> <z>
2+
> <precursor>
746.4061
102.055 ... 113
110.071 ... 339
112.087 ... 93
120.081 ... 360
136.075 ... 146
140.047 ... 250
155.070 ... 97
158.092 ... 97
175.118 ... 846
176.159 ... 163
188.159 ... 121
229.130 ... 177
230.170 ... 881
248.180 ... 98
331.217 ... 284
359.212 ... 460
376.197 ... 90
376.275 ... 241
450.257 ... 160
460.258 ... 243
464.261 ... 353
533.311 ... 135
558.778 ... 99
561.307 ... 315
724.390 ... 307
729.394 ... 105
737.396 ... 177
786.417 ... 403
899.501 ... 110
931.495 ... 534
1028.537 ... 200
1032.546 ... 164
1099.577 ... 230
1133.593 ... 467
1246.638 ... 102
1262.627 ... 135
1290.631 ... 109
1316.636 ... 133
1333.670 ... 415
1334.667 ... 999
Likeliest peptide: [TMT6plex]-ETTPAGLEAFAR, almost certain
Formula: C63[13C]4H107N16[15N]O21; Theoretical neutral mass: 1490.7932 Da; Bonds covered: 10 of 11; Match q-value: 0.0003; From protein: GCF C-terminal domain-containing protein (NEMVEDRAFT_v1g168838, A7SC25); Protein positions: 437-448; Taxon: Nematostella vectensis
Annotation:
- 230.170: cleaved tag
- 175.118: y1+
- 931.495: y9+
- 1133.593: y11+
- 359.212: b1+
- 786.417: b6+
- 120.081: Imm-F
- 464.261: y4+
- 561.307: b3+
- 331.217: a1+
- 460.258: b2+
- 1099.577: b9+
- 1028.537: b8+
- 229.130: y2-NH3+
- 737.396: precursor-H2O++
- 1032.546: y10+
- 533.311: a3+
- 102.055: Imm-E
- 899.501: b7+
- 729.394: b5+
- 1246.638: b10+
- 158.092: y1-NH3+
- 112.087: Imm-R-NH3
- 376.197: y3-NH3+

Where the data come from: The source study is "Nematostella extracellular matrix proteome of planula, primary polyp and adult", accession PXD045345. The sample under study is from Nematostella vectensis. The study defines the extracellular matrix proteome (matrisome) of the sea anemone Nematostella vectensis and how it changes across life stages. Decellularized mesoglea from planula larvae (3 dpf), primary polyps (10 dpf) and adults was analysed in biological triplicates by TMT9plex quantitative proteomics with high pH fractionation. Digestion protease: trypsin. MS instrument: Q Exactive.